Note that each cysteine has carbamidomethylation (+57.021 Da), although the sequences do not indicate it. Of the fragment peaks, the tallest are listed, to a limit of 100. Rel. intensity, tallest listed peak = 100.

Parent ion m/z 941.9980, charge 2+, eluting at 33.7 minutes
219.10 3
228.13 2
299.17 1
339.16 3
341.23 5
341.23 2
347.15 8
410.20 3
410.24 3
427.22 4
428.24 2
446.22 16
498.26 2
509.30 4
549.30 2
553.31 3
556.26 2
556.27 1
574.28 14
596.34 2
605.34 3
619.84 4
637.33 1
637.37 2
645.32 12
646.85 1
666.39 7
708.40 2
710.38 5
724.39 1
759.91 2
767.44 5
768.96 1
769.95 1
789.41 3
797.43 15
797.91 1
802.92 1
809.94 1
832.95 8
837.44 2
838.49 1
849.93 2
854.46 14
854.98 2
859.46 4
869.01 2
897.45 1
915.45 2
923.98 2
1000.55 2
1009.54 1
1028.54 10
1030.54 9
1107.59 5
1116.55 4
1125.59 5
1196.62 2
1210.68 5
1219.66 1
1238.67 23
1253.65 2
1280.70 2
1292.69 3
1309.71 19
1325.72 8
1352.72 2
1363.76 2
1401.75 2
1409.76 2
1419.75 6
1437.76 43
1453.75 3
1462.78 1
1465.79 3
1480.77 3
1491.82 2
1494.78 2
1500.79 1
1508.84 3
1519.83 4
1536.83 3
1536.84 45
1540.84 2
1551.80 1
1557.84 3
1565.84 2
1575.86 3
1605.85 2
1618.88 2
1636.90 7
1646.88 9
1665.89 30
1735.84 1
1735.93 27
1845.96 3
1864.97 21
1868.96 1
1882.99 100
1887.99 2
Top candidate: IARPDLTSSSPIAQVGAAE
Confidence in the match: 0.99
Other candidates: n/a
Calculated mass: 1881.9796 Da; Intensity explained: 71%; Bonds covered: 15 of 18; Organism: Caulobacter vibrioides; Measured neutral mass: 1881.981 Da; Peptide ends: one end was not made by the enzyme; Order not fixed by the main ion series: I1-A2, P4-D5
Fragment assignments:
219.10: y2
228.13: int(QV)
341.23: b3
347.15: y4
410.24: int(PIAQ)
446.22: y5
509.30: int(PIAQV)
553.31: b5
556.27: y6-H2O
574.28: y6
619.84: b12²⁺
645.32: y7
646.85: b13-NH3²⁺
666.39: b6
710.38: b14-H2O²⁺
759.91: b15-H2O²⁺
767.44: b7
797.43: b16²⁺
832.95: b17²⁺
837.44: b8-NH3
849.93: y17²⁺
854.46: b8
859.46: b18-H2O²⁺
1028.54: b10
1107.59: b11-H2O
1116.55: y12
1125.59: b11
1210.68: a12
1238.67: b12
1292.69: b13-NH3
1309.71: b13
1419.75: b14-H2O
1437.76: b14
1508.84: a15
1536.84: b15
1575.86: b16-H2O
1646.88: b17-H2O
1735.93: b18
1882.99: prec

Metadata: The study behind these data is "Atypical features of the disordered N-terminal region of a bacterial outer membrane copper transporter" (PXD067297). Sample origin: Caulobacter vibrioides NA1000. Sample details: strain: NA1000; medium: PYE. Digestion enzyme: trypsin. Measurements were performed with timsTOF Pro as the instrument.